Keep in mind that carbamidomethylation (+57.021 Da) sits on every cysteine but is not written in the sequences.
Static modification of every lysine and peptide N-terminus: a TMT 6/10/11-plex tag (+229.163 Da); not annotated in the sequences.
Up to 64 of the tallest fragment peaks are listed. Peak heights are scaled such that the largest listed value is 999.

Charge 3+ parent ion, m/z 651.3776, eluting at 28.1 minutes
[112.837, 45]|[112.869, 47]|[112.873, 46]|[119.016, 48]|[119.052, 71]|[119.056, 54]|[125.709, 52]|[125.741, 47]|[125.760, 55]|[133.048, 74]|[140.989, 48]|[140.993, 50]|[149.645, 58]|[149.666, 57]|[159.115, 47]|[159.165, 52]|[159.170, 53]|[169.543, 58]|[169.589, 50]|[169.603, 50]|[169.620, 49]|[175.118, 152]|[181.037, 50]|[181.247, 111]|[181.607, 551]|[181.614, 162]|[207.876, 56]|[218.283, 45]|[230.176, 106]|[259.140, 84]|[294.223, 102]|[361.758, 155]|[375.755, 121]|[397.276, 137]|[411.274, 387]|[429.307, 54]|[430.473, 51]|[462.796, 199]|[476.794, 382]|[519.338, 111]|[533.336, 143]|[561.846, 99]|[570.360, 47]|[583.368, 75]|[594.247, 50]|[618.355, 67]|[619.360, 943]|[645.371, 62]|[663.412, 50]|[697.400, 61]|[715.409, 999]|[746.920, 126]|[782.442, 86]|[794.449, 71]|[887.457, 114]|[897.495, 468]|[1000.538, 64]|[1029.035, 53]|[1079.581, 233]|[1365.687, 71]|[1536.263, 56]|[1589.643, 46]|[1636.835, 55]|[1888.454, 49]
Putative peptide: KYAMIGDPTGALTR - near certain
Elemental formula: C81[13C]8H148N20[15N]2O24S; Mass error: +7.3 ppm; Cleavages seen: 11 of 13; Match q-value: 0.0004; Order taken from the database: T9-G10, L12-T13
Ion assignments: y1 = 175.118, y2-NH3 = 259.140, b1++ = 294.223, b2++ = 375.755, b3++ = 411.274, b4++ = 476.794, b5++ = 533.336, b6++ = 561.846, y6 = 618.355, b7++ = 619.360, precursor-H2O+++ = 645.371, y7-H2O = 697.400, y7 = 715.409, b10++ = 746.920, b11++ = 782.442, y9 = 887.457, y10 = 1000.538, y13 = 1365.687

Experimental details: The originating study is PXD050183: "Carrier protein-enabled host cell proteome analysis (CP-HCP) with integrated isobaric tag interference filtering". organism=Escherichia coli. Sample details: strain: DH5-alpha; material: cell lysate digest; medium: LB broth. The proteins had been digested by trypsin. Instrument and fragmentation method: Orbitrap Fusion, HCD.